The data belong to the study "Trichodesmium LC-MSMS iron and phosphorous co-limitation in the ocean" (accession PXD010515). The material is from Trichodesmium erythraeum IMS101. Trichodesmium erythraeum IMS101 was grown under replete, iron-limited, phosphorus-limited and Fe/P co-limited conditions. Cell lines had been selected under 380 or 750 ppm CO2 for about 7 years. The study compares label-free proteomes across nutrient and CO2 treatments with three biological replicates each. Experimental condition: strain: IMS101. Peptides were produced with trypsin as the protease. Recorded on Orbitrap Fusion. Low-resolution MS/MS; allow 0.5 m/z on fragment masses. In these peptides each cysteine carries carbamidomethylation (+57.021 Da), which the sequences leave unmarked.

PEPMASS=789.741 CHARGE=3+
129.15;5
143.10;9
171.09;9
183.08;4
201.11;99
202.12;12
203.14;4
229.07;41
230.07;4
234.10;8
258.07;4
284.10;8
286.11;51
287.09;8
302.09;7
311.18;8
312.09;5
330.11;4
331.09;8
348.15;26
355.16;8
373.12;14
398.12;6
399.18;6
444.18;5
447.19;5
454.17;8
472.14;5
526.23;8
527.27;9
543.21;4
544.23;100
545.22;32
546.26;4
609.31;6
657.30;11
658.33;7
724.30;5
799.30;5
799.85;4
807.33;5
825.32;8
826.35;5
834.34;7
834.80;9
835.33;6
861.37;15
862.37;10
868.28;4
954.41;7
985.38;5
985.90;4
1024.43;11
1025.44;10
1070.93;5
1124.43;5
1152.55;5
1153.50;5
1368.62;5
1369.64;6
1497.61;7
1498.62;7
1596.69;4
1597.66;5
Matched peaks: y1-H2O = 129.15, a2 = 201.11, b2 = 229.07, y2 = 234.10, a3 = 258.07, b3 = 286.11, y3-H2O = 330.11, y3-NH3 = 331.09, y3 = 348.15, b4 = 399.18, y4 = 447.19, y5-H2O = 526.23, y5-NH3 = 527.27, y5 = 544.23, y5+i = 545.22, y6 = 657.30, y15-H2O^2 = 825.32, y15^2 = 834.80, y8 = 861.37, y8+i = 862.37, y9 = 1024.43, y10 = 1152.55, y12 = 1368.62, y13 = 1497.61, y13+i = 1498.62, y14 = 1596.69, y14+i = 1597.66
Match: DLGLDSVAVETDKYGFIPVNSK (confidence 99%)
Protein match: Dihydrolipoyl dehydrogenase (Tery_3171, Q10ZM5)
Species: Trichodesmium erythraeum
Neutral mass: 2366.201 Da
Residues whose order the peaks leave open: D1-L2, D5-V7, T11-D12, G15-F16, S21-K22